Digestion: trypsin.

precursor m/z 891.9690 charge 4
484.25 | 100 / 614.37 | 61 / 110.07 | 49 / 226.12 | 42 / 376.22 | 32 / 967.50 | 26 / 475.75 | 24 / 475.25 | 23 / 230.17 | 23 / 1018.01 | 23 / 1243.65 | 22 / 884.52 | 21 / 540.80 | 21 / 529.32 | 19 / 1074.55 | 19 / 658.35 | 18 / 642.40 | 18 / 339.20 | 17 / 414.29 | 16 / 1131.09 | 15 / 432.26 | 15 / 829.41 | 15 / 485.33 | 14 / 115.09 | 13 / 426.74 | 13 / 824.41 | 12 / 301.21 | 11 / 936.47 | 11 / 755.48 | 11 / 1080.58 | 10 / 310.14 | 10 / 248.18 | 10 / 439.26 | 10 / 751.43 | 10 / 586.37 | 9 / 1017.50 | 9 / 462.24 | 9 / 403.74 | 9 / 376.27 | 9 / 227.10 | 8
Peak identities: 110.07 immonium H | 226.12 int. PQ | 227.10 int. PE | 230.17 tag ion | 301.21 b1 | 339.20 int. LPQ | 376.22 b5^2 | 414.29 b2 | 426.74 b6^2 | 432.26 y4 | 439.26 int. DLLP | 475.25 b7-H2O^2 | 475.75 b7-H2O^2 iso1 | 484.25 b7^2 | 485.33 b3 | 540.80 b8^2 | 586.37 a4 | 614.37 b4 | 658.35 y6 | 751.43 b5 | 829.41 y15^2 | 884.52 y8 | 967.50 b7 | 1017.50 y18^2 | 1080.58 b8
Match: (+229.16)-AIAEHTDLPQILYNVPSRTGC(+57.02)DLLPETVGR (0.90)
PTMs: a TMT 6/10/11-plex tag on the N-terminus and carbamidomethylation on C21
Error: -3.9 ppm
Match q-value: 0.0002
Observed mass: 3563.847 Da
Residues the ladder does not order: P9-L12, Y13-V15, P16-D22, P25-E26, T27-R30